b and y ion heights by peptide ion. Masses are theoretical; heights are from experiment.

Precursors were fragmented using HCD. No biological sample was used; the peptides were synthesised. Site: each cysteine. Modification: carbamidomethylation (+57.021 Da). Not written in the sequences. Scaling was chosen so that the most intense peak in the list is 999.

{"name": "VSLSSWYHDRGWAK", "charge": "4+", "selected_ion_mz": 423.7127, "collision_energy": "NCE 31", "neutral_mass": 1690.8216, "data": [[147.113,170,"y1+"],[187.108,110,"b2+"],[218.150,110,"y2+"],[366.693,20,"y6++"],[404.229,20,"y3+"],[406.865,10,"y9+++"],[435.222,180,"y7++"],[435.876,20,"y10+++"],[461.251,30,"y4+"],[464.886,20,"y11+++"],[516.754,320,"y8++"],[609.794,270,"y9++"],[617.352,100,"y5+"],[644.807,30,"b11++"],[653.310,370,"y10++"],[696.826,999,"y11++"],[732.379,110,"y6+"],[753.368,30,"y12++"],[869.438,180,"y7+"],[1032.501,110,"y8+"],[1218.580,30,"y9+"]]}

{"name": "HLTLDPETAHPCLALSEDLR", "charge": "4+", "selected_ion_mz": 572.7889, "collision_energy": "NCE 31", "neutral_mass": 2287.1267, "data": [[175.119,160,"y1+"],[251.150,470,"b2+"],[288.203,729,"y2+"],[310.156,130,"y5++"],[339.184,30,"b6++"],[352.198,170,"b3+"],[366.698,70,"y6++"],[403.230,250,"y3+"],[465.282,150,"b4+"],[532.273,230,"y4+"],[558.278,60,"b10++"],[570.282,70,"y15+++"],[580.309,609,"b5+"],[586.294,20,"b16+++"],[587.300,80,"y10++"],[619.305,999,"y5+"],[629.309,30,"b17+++"],[655.830,30,"y11++"],[677.362,100,"b6+"],[686.819,440,"b12++"],[732.389,450,"y6+"],[741.872,130,"y13++"],[743.361,330,"b13++"],[778.880,470,"b14++"],[803.426,130,"y7+"],[806.404,80,"b7+"],[854.920,90,"y15++"],[916.510,40,"y8+"],[978.489,50,"b9+"],[1115.548,100,"b10+"],[1173.593,110,"y10+"]]}

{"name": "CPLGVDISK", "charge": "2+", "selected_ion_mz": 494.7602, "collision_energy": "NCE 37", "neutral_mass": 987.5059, "data": [[147.113,869,"y1+"],[234.145,999,"y2+"],[258.091,130,"b2+"],[347.229,410,"y3+"],[371.175,589,"b3+"],[414.745,130,"y8++"],[428.196,70,"b4+"],[462.256,280,"y4+"],[527.265,70,"b5+"],[618.346,949,"y6+"],[642.292,160,"b6+"],[731.430,509,"y7+"],[828.483,110,"y8+"]]}

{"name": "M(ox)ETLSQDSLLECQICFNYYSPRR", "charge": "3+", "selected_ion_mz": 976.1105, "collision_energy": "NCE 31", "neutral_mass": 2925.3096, "data": [[175.119,228,"y1+"],[277.085,554,"b2+"],[378.133,326,"b3+"],[421.219,43,"y6++"],[478.241,54,"y7++"],[491.217,54,"b4+"],[631.790,130,"y9++"],[688.332,87,"y10++"],[832.377,261,"y12++"],[896.898,239,"y13++"],[953.440,282,"y14++"],[1009.982,87,"y15++"],[1053.498,815,"y16++"],[1102.543,76,"y8+"],[1111.012,369,"y17++"],[1134.535,54,"b10+"],[1175.041,315,"y18++"],[1218.557,999,"y19++"],[1275.099,500,"y20++"],[1325.623,565,"y21++"]]}

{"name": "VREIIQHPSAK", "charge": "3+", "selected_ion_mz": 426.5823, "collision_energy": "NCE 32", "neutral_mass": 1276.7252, "data": [[147.113,190,"y1+"],[201.621,100,"y4++"],[218.150,180,"y2+"],[249.655,10,"b4++"],[256.177,40,"b2+"],[270.150,80,"y5++"],[305.182,240,"y3+"],[370.227,30,"b6++"],[385.219,190,"b3+"],[402.235,959,"y4+"],[438.756,210,"b7++"],[487.283,20,"b8++"],[498.303,579,"b4+"],[530.799,140,"b9++"],[539.294,120,"y5+"],[566.317,40,"b10++"],[611.388,529,"b5+"],[667.352,40,"y6+"],[739.446,999,"b6+"],[780.436,20,"y7+"],[876.505,250,"b7+"]]}

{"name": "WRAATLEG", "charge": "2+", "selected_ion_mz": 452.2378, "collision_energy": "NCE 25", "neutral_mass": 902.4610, "data": [[205.082,100,"y2+"],[243.135,60,"b4++"],[293.658,20,"b5++"],[318.166,30,"y3+"],[343.188,20,"b2+"],[350.200,60,"b6++"],[414.722,40,"b7++"],[485.262,50,"b4+"],[586.310,330,"b5+"],[699.394,999,"b6+"],[828.436,50,"b7+"]]}

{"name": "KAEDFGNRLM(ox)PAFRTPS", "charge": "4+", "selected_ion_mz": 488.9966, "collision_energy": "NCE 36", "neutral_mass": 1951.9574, "data": [[106.050,170,"y1+"],[200.139,50,"b2+"],[203.103,140,"y2+"],[296.142,20,"b5++"],[304.150,30,"y3+"],[306.819,80,"b8+++"],[324.653,20,"b6++"],[329.182,50,"b3+"],[388.208,120,"y7++"],[393.526,90,"b10+++"],[444.209,440,"b4+"],[459.725,729,"b8++"],[516.267,919,"b9++"],[550.612,30,"b14+++"],[584.295,30,"b15+++"],[589.785,729,"b10++"],[591.277,90,"b5+"],[596.319,20,"y10++"],[607.320,999,"y5+"],[653.340,50,"y11++"],[673.830,20,"b12++"],[678.357,130,"y6+"],[681.851,110,"y12++"],[775.410,310,"y7+"]]}

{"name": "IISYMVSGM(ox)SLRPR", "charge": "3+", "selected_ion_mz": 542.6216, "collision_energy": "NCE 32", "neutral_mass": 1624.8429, "data": [[175.119,50,"y1+"],[227.175,130,"b2+"],[272.172,40,"y2+"],[314.207,30,"b3+"],[460.243,50,"y8++"],[509.777,100,"y9++"],[575.297,150,"y10++"],[656.829,140,"y11++"],[700.345,999,"y12++"],[756.887,140,"y13++"],[919.478,20,"y8+"]]}

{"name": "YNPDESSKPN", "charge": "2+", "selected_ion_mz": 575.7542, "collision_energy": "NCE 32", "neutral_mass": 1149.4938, "data": [[230.114,310,"y2+"],[278.114,360,"b2+"],[358.208,70,"y3+"],[437.201,999,"y8++"],[445.241,130,"y4+"],[494.223,60,"y9++"],[532.273,220,"y5+"],[661.315,230,"y6+"],[776.342,360,"y7+"],[873.395,619,"y8+"]]}

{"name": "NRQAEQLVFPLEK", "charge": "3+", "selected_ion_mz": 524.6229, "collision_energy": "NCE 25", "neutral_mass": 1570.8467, "data": [[147.113,30,"y1+"],[235.627,20,"b4++"],[243.650,20,"y4++"],[271.151,40,"b2+"],[276.155,40,"y2+"],[300.148,180,"b5++"],[317.184,70,"y5++"],[364.178,350,"b6++"],[366.718,50,"y6++"],[389.239,20,"y3+"],[399.210,80,"b3+"],[420.720,330,"b7++"],[423.260,30,"y7++"],[470.247,290,"b4+"],[486.292,549,"y4+"],[543.788,10,"b9++"],[599.290,430,"b5+"],[633.361,999,"y5+"],[727.348,699,"b6+"],[732.429,829,"y6+"],[840.432,380,"b7+"],[845.513,360,"y7+"],[939.501,70,"b8+"],[973.572,70,"y8+"],[1086.569,10,"b9+"]]}

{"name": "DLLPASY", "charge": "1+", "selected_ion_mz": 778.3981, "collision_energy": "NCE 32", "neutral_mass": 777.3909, "data": [[182.081,80,"y1+"],[229.118,280,"b2+"],[269.113,390,"y2+"],[340.150,90,"y3+"],[342.202,70,"b3+"],[437.203,999,"y4+"],[439.255,30,"b4+"],[550.287,50,"y5+"]]}

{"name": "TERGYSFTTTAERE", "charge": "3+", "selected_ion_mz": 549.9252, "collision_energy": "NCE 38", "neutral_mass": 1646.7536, "data": [[148.060,180,"y1+"],[231.098,30,"b2+"],[252.624,10,"y4++"],[303.148,30,"y5++"],[304.162,240,"y2+"],[347.661,30,"b6++"],[387.199,100,"b3+"],[421.196,20,"b7++"],[433.204,290,"y3+"],[444.220,50,"b4+"],[471.719,40,"b8++"],[504.241,899,"y4+"],[605.289,999,"y5+"],[607.283,190,"b5+"],[608.286,50,"b11++"],[631.288,20,"y11++"],[694.315,729,"b6+"],[706.337,799,"y6+"],[709.339,30,"y12++"],[807.384,290,"y7+"],[841.384,380,"b7+"],[942.432,70,"b8+"],[954.453,20,"y8+"],[1043.479,20,"b9+"]]}